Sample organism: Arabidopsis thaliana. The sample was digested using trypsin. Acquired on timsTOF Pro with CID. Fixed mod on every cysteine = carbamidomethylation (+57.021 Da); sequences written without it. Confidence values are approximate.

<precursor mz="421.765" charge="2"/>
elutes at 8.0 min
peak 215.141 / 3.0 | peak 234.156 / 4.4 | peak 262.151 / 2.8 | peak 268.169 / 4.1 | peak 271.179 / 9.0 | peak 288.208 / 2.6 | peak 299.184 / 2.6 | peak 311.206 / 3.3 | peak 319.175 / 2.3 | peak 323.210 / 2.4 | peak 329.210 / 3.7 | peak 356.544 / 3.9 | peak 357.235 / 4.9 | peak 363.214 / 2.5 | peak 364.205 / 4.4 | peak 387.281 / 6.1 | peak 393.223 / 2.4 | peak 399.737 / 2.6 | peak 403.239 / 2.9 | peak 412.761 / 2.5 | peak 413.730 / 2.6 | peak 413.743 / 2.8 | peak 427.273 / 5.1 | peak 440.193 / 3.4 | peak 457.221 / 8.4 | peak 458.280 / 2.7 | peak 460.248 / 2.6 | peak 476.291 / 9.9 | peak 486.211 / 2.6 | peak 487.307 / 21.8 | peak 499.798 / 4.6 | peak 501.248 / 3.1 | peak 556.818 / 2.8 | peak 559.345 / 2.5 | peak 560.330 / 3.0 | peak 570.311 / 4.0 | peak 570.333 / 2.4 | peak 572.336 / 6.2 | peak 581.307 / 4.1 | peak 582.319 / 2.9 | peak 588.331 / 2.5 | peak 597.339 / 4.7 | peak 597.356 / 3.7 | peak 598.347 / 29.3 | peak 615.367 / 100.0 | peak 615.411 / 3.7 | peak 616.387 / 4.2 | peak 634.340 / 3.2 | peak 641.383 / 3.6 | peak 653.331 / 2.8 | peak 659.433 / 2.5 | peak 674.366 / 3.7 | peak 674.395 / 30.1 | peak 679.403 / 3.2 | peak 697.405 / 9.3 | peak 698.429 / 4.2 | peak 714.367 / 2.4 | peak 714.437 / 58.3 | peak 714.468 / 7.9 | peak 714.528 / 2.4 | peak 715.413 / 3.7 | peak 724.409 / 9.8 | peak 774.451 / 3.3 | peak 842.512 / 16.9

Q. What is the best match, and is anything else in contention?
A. KVQAQLR, probability 0.99

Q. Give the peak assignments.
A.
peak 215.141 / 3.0 [unknown] | peak 234.156 / 4.4 [unknown] | peak 262.151 / 2.8 [unknown] | peak 268.169 / 4.1 [unknown] | peak 271.179 / 9.0 [y2-17] | peak 288.208 / 2.6 [y2] | peak 299.184 / 2.6 [unknown] | peak 311.206 / 3.3 [unknown] | peak 319.175 / 2.3 [unknown] | peak 323.210 / 2.4 [unknown] | peak 329.210 / 3.7 [unknown] | peak 356.544 / 3.9 [unknown] | peak 357.235 / 4.9 [unknown] | peak 363.214 / 2.5 [unknown] | peak 364.205 / 4.4 [unknown] | peak 387.281 / 6.1 [unknown] | peak 393.223 / 2.4 [unknown] | peak 399.737 / 2.6 [unknown] | peak 403.239 / 2.9 [unknown] | peak 412.761 / 2.5 [precursor-18(2+)] | peak 413.730 / 2.6 [unknown] | peak 413.743 / 2.8 [unknown] | peak 427.273 / 5.1 [b4] | peak 440.193 / 3.4 [unknown] | peak 457.221 / 8.4 [unknown] | peak 458.280 / 2.7 [unknown] | peak 460.248 / 2.6 [unknown] | peak 476.291 / 9.9 [unknown] | peak 486.211 / 2.6 [unknown] | peak 487.307 / 21.8 [y4] | peak 499.798 / 4.6 [unknown] | peak 501.248 / 3.1 [unknown] | peak 556.818 / 2.8 [unknown] | peak 559.345 / 2.5 [unknown] | peak 560.330 / 3.0 [unknown] | peak 570.311 / 4.0 [unknown] | peak 570.333 / 2.4 [unknown] | peak 572.336 / 6.2 [unknown] | peak 581.307 / 4.1 [unknown] | peak 582.319 / 2.9 [unknown] | peak 588.331 / 2.5 [unknown] | peak 597.339 / 4.7 [unknown] | peak 597.356 / 3.7 [unknown] | peak 598.347 / 29.3 [unknown] | peak 615.367 / 100.0 [y5] | peak 615.411 / 3.7 [unknown] | peak 616.387 / 4.2 [unknown] | peak 634.340 / 3.2 [unknown] | peak 641.383 / 3.6 [unknown] | peak 653.331 / 2.8 [unknown] | peak 659.433 / 2.5 [unknown] | peak 674.366 / 3.7 [unknown] | peak 674.395 / 30.1 [unknown] | peak 679.403 / 3.2 [unknown] | peak 697.405 / 9.3 [y6-17] | peak 698.429 / 4.2 [unknown] | peak 714.367 / 2.4 [unknown] | peak 714.437 / 58.3 [y6] | peak 714.468 / 7.9 [unknown] | peak 714.528 / 2.4 [unknown] | peak 715.413 / 3.7 [unknown] | peak 724.409 / 9.8 [unknown] | peak 774.451 / 3.3 [unknown] | peak 842.512 / 16.9 [unknown]

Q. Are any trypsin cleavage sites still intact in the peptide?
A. The sequence shows 1: after K1.

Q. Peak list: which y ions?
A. y2, y4, y5 and y6.